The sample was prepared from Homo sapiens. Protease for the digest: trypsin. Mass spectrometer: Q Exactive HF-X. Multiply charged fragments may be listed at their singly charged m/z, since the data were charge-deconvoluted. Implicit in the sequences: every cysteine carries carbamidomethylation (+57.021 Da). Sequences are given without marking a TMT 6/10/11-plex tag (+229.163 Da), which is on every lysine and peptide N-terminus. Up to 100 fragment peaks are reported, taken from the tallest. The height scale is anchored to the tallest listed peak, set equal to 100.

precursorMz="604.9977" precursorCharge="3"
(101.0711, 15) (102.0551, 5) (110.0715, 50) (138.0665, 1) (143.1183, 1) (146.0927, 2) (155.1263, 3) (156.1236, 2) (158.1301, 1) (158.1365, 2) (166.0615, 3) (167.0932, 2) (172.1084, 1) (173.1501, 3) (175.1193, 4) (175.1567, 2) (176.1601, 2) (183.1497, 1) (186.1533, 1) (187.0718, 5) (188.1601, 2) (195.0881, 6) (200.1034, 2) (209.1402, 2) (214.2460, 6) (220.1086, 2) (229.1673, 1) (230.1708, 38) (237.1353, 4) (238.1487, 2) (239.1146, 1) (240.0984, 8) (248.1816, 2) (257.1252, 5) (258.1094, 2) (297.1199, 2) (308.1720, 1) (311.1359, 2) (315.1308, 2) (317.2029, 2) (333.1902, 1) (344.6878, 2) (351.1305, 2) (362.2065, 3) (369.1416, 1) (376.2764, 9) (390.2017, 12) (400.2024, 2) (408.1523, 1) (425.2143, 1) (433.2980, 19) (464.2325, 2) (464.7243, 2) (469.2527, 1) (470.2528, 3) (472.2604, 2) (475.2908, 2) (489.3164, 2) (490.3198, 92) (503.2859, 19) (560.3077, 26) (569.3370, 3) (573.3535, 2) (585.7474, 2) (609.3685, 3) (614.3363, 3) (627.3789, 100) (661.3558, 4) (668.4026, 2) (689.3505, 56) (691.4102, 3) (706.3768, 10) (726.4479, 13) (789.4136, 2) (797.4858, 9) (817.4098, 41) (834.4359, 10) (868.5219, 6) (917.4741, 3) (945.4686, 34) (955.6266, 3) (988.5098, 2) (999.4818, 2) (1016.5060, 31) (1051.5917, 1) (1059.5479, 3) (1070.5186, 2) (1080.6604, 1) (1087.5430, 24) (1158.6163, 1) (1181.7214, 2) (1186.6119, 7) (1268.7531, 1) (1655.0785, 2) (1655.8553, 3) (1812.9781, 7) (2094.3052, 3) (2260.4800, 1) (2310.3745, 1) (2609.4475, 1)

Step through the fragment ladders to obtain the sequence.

Neutral precursor mass: 1811.971 Da, from m/z 604.9977 at charge 3+.

y ions, from the C-terminus, starting at water plus a proton (19.018):
y1 376.2764: +357.2586 = K(+229.16)
y2 433.2980: +57.0216 = G
y3 490.3198: +57.0218 = G
y4 627.3789: +137.0591 = H
y5 726.4479: +99.0690 = V
y6 797.4858: +71.0379 = A
y7 868.5219: +71.0361 = A
Delta mass, final y ion to intact peptide (MH+): 944.46 = a gap (residues unknown)

From a start of one proton (1.007), the b ions read from the N-terminal end:
b1 390.2017: +389.1944 = C(+57.02) with the terminal +229.16
b2 503.2859: +113.0842 = L/I
b3 560.3077: +57.0218 = G
b4 689.3505: +129.0428 = E
b5 817.4098: +128.0593 = Q
b6 945.4686: +128.0588 = Q
b7 1016.5060: +71.0374 = A
b8 1087.5430: +71.0370 = A
b9 1186.6119: +99.0689 = V

CLGEQQAAVHGGK, calculated mass 1811.972 Da, is the peptide that was matched. These steps cannot tell L from I.

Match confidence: 0.99
Interpreted peaks: 101.0711 imm. Q, 102.0551 imm. E, 110.0715 imm. H, 167.0932 internal-HG-CO, 172.1084 internal-QA-CO, 187.0718 internal-GE, 195.0881 internal-HG, 200.1034 internal-QA, 209.1402 internal-VH-CO, 230.1708 whole tag, 237.1353 internal-VH, 240.0984 internal-EQ-H2O, 257.1252 internal-QQ, 258.1094 internal-EQ, 297.1199 internal-GEQ-H2O, 308.1720 internal-AVH, 315.1308 internal-GEQ, 362.2065 a1, 376.2764 y1, 390.2017 b1, 433.2980 y2, 475.2908 a2, 490.3198 y3, 503.2859 b2, 560.3077 b3, 609.3685 y4-H2O, 627.3789 y4, 661.3558 a4, 689.3505 b4, 726.4479 y5, 789.4136 a5, 797.4858 y6, 817.4098 b5, 868.5219 y7, 917.4741 a6, 945.4686 b6, 988.5098 a7, 999.4818 b7-NH3, 1016.5060 b7, 1059.5479 a8, 1070.5186 b8-NH3, 1087.5430 b8, 1158.6163 a9, 1186.6119 b9, 1812.9781 prec